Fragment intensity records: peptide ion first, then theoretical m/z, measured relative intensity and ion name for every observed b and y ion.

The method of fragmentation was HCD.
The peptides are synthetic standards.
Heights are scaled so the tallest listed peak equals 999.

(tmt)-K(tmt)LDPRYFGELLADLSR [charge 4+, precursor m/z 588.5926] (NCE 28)
m/z=375.2350; rel=60; annotation=y3
m/z=408.2732; rel=999; annotation=b3^2+
m/z=490.2620; rel=10; annotation=y4
m/z=522.3011; rel=20; annotation=b9^3+
m/z=559.9958; rel=40; annotation=b10^3+
m/z=561.2991; rel=30; annotation=y5
m/z=597.6905; rel=30; annotation=b11^3+
m/z=621.3695; rel=10; annotation=b12^3+
m/z=659.7119; rel=90; annotation=b13^3+
m/z=674.3832; rel=10; annotation=y6
m/z=768.9121; rel=599; annotation=y13^2+

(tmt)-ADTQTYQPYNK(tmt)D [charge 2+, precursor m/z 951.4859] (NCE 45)
m/z=301.2073; rel=320; annotation=b1
m/z=416.2343; rel=999; annotation=b2
m/z=491.3027; rel=150; annotation=y2
m/z=517.2819; rel=270; annotation=b3
m/z=605.3456; rel=130; annotation=y3
m/z=645.3405; rel=380; annotation=b4
m/z=746.3882; rel=270; annotation=b5
m/z=768.4089; rel=50; annotation=y4
m/z=865.4617; rel=210; annotation=y5
m/z=909.4515; rel=100; annotation=b6
m/z=1037.5101; rel=60; annotation=b7

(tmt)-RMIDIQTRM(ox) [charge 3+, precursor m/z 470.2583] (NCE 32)
m/z=166.0532; rel=67; annotation=y1
m/z=193.6393; rel=89; annotation=b1^2+
m/z=259.1595; rel=44; annotation=b2^2+
m/z=373.2151; rel=999; annotation=b4^2+
m/z=423.2020; rel=44; annotation=y3
m/z=429.7571; rel=67; annotation=b5^2+
m/z=493.7864; rel=244; annotation=b6^2+
m/z=517.3118; rel=89; annotation=b2
m/z=544.3102; rel=133; annotation=b7^2+
m/z=551.2606; rel=67; annotation=y4
m/z=622.3608; rel=22; annotation=b8^2+
m/z=664.3447; rel=133; annotation=y5
m/z=745.4228; rel=44; annotation=b4
m/z=779.3716; rel=44; annotation=y6
m/z=858.5069; rel=22; annotation=b5
m/z=986.5654; rel=22; annotation=b6

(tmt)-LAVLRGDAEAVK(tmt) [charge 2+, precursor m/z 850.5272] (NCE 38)
m/z=343.2543; rel=310; annotation=b1
m/z=376.2757; rel=999; annotation=y1
m/z=414.2914; rel=370; annotation=b2
m/z=475.3441; rel=200; annotation=y2
m/z=477.8003; rel=70; annotation=b7^2+
m/z=513.3598; rel=380; annotation=b3
m/z=546.3813; rel=320; annotation=y3
m/z=577.8402; rel=90; annotation=b9^2+
m/z=613.3588; rel=60; annotation=b10^2+
m/z=626.4438; rel=160; annotation=b4
m/z=675.4238; rel=60; annotation=y4
m/z=746.4610; rel=490; annotation=y5
m/z=782.5450; rel=140; annotation=b5
m/z=918.5094; rel=210; annotation=y7
m/z=954.5934; rel=549; annotation=b7
m/z=1154.6731; rel=140; annotation=b9
m/z=1324.7786; rel=100; annotation=b11

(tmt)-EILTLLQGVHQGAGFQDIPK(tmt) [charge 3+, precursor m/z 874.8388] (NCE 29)
m/z=359.2128; rel=101; annotation=b1
m/z=376.2757; rel=116; annotation=y1
m/z=472.2969; rel=101; annotation=b2
m/z=473.3285; rel=999; annotation=y2
m/z=585.3809; rel=130; annotation=b3
m/z=586.4125; rel=362; annotation=y3
m/z=645.3562; rel=43; annotation=y10^2+
m/z=667.4057; rel=319; annotation=b10^2+
m/z=686.4286; rel=145; annotation=b4
m/z=701.4395; rel=145; annotation=y4
m/z=713.8857; rel=319; annotation=y11^2+
m/z=731.4350; rel=391; annotation=b11^2+
m/z=759.9457; rel=246; annotation=b12^2+
m/z=763.4199; rel=14; annotation=y12^2+
m/z=791.9306; rel=72; annotation=y13^2+
m/z=795.4643; rel=246; annotation=b13^2+
m/z=799.5127; rel=275; annotation=b5
m/z=823.9750; rel=145; annotation=b14^2+
m/z=829.4981; rel=130; annotation=y5
m/z=855.9599; rel=14; annotation=y14^2+
m/z=897.5092; rel=116; annotation=b15^2+
m/z=912.5967; rel=232; annotation=b6
m/z=961.5385; rel=101; annotation=b16^2+
m/z=969.0439; rel=14; annotation=y16^2+
m/z=976.5665; rel=72; annotation=y6
m/z=1019.0519; rel=376; annotation=b17^2+
m/z=1019.5678; rel=348; annotation=y17^2+
m/z=1033.5880; rel=232; annotation=y7
m/z=1040.6553; rel=145; annotation=b7
m/z=1075.5940; rel=159; annotation=b18^2+
m/z=1076.1099; rel=188; annotation=y18^2+
m/z=1097.6768; rel=246; annotation=b8
m/z=1104.6251; rel=87; annotation=y8
m/z=1132.6519; rel=29; annotation=y19^2+
m/z=1161.6465; rel=376; annotation=y9
m/z=1196.7452; rel=319; annotation=b9
m/z=1289.7051; rel=116; annotation=y10
m/z=1333.8041; rel=58; annotation=b10
m/z=1426.7640; rel=72; annotation=y11
m/z=1582.8539; rel=14; annotation=y13

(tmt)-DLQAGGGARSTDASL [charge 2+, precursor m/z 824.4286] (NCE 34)
m/z=219.1339; rel=40; annotation=y2
m/z=345.1971; rel=440; annotation=b1
m/z=458.2812; rel=170; annotation=b2
m/z=528.2934; rel=100; annotation=b9^2+
m/z=571.8094; rel=30; annotation=b10^2+
m/z=586.3398; rel=250; annotation=b3
m/z=622.3333; rel=30; annotation=b11^2+
m/z=657.3769; rel=110; annotation=b4
m/z=679.8467; rel=999; annotation=b12^2+
m/z=714.3984; rel=60; annotation=b5
m/z=715.3653; rel=110; annotation=b13^2+
m/z=758.8813; rel=110; annotation=b14^2+
m/z=771.4199; rel=80; annotation=b6
m/z=828.4413; rel=60; annotation=b7
m/z=899.4784; rel=80; annotation=b8
m/z=934.4589; rel=20; annotation=y10
m/z=991.4803; rel=110; annotation=y11
m/z=1062.5175; rel=140; annotation=y12
m/z=1190.5760; rel=100; annotation=y13
m/z=1303.6600; rel=170; annotation=y14